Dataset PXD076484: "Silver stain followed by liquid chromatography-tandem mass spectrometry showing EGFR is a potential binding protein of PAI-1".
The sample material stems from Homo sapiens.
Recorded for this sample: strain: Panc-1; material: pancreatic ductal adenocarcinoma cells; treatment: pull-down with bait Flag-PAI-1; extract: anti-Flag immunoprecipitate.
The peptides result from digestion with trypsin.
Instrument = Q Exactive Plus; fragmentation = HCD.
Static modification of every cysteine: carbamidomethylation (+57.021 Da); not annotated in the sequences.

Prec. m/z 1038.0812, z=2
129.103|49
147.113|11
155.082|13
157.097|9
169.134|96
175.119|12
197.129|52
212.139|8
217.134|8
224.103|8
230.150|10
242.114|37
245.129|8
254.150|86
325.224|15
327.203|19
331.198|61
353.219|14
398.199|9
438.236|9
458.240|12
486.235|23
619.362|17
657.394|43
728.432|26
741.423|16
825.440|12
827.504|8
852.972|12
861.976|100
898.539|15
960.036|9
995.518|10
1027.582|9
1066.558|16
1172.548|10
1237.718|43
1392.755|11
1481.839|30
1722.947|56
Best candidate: GVPVPGSPFPLEAVAPTKPSK, confident
Mods: none; Elemental formula: C97H155N23O27; Intensity explained: 91%; Bond coverage: 12 of 20; Specificity: one end was not made by the enzyme
Annotated peaks: y17++ (861.98); internal VP-CO (169.13); b3 (254.15); y3 (331.20); y17 (1722.95); internal VP (197.13); a2 (129.10); y6 (657.39); y12 (1237.72); internal PGS (242.11); y14 (1481.84); y7 (728.43); internal PGSPF (486.24); internal PTK (327.20); y12++ (619.36); y14++ (741.42); a4 (325.22); y9 (898.54); b4 (353.22); internal PG (155.08); y17-H2O++ (852.97); y1 (147.11); internal TK (230.15); b2 (157.10); y19++ (960.04); internal PVPGS (438.24); y10 (1027.58); y8 (827.50); internal PGS-H2O (224.10); internal PF (245.13); internal TK-H2O (212.14); internal PF-CO (217.13)